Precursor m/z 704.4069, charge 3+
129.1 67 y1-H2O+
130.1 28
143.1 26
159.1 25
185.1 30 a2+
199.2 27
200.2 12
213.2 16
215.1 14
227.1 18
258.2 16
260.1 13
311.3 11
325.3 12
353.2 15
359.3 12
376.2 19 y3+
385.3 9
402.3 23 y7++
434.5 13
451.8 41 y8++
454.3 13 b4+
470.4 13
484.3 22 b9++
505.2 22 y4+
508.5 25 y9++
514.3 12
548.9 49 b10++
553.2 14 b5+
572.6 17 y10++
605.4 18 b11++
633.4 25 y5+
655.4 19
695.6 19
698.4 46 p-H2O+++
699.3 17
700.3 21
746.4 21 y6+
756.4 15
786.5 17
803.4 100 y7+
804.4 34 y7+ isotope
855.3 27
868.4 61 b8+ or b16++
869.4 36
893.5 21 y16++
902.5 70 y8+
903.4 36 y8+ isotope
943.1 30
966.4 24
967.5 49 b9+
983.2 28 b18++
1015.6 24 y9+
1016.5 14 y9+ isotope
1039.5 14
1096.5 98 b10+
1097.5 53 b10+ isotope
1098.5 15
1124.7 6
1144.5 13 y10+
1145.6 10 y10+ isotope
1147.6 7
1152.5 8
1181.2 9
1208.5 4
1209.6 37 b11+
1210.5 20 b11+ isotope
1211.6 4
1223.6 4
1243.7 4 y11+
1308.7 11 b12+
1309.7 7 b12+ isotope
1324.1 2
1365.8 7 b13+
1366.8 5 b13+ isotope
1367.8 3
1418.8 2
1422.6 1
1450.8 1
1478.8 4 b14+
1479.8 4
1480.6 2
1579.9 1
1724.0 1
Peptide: [Acetyl]-GIIKVGEEVEIVGIKETQK, probability 0.30
Measured neutral mass: 2110.199 Da

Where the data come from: Proteolytic enzyme: trypsin. MS2 spectra: HCD, acquired on Orbitrap Fusion. MS2 resolution: low (0.5 m/z tolerance).